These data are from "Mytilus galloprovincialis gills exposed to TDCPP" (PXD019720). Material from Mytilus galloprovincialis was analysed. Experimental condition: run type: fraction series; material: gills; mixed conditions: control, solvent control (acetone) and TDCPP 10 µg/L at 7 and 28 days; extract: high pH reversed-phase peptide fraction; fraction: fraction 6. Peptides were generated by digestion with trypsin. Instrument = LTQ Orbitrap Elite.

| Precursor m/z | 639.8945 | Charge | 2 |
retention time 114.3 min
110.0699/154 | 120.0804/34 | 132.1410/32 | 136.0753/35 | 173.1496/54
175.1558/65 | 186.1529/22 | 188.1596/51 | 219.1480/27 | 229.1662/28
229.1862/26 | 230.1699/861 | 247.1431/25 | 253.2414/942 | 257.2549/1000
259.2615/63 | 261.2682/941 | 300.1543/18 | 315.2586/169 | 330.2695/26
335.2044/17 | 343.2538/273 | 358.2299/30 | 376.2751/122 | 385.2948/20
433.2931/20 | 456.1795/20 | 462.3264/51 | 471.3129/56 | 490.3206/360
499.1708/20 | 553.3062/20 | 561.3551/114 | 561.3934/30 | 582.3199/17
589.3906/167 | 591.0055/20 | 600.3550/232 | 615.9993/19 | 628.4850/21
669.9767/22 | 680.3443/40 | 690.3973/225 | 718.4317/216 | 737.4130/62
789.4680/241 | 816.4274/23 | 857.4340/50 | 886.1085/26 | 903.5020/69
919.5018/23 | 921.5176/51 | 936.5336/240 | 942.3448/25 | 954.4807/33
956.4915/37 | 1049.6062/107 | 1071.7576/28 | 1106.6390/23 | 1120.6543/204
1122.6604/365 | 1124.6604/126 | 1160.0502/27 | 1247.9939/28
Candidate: [+229.1629]-LFVEANK[+229.1629] - 98%
Mods: a TMT 6/10/11-plex tag on the N-terminus and a TMT 6/10/11-plex tag on K7; Monoisotopic mass: 1277.7749 Da; Explained intensity: 37%; Bond coverage: 6 of 6; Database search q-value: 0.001; Species: Mytilus galloprovincialis; Neutral mass: 1277.774 Da; Order not fixed by the main ion series: none
Marked peaks: 120.0804 immonium F | 230.1699 intact tag | 300.1543 internal VEA | 315.2586 a1 | 343.2538 b1 | 376.2751 y1 | 462.3264 a2 | 490.3206 b2 | 561.3551 y3 | 561.3934 a3 | 589.3906 b3 | 690.3973 y4 | 718.4317 b4 | 789.4680 b5 | 919.5018 y6-NH3 | 936.5336 y6